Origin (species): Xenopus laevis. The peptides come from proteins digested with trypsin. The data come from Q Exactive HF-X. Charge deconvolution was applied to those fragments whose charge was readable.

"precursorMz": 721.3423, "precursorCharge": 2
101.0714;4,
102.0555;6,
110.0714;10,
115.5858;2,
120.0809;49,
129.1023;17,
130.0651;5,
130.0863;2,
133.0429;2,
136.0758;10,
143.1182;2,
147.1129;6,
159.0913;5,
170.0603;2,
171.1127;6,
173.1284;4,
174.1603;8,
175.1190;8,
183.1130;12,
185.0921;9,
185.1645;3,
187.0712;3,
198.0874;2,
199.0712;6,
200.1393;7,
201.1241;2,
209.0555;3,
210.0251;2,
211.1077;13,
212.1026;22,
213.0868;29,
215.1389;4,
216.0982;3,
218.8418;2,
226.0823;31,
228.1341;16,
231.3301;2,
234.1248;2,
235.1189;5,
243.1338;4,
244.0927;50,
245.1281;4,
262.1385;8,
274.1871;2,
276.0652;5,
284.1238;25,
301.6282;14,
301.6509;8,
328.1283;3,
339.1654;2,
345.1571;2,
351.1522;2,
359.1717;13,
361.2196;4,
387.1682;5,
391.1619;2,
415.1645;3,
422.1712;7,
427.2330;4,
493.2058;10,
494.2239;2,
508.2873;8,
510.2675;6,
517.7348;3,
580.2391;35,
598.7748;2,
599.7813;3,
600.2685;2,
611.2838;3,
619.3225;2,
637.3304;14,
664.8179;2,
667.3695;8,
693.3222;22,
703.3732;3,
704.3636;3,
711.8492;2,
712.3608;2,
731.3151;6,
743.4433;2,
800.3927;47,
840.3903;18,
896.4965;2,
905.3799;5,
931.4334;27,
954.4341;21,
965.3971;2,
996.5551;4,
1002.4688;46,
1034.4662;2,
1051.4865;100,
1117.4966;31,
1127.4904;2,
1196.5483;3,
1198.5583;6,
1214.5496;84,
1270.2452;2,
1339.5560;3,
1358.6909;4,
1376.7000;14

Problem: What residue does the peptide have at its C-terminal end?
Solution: R, that is, arginine.

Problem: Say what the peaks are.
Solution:
1214.5496  y10
120.0809  imm. F
800.3927  y6
1002.4688  y8
1117.4966  y9
931.4334  y7
284.1238  internal-PDA
228.1341  b2
637.3304  y5
211.1077  b2-17
136.0758  imm. Y
175.1190  y1
508.2873  y4
200.1393  a2
102.0555  imm. E
361.2196  y3
415.1645  internal-PDAM
1196.5483  y10-18
274.1871  y2
494.2239  b5-17
619.3225  y5-18
598.7748  y10-18^2

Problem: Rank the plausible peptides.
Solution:
1. LNPDAMYEFSVR	confident, 99%

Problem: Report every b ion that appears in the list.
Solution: b2.

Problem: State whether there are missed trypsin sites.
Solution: Missed sites: 0.

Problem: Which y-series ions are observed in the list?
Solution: y1, y2, y3, y4, y5, y6, y7, y8, y9 and y10.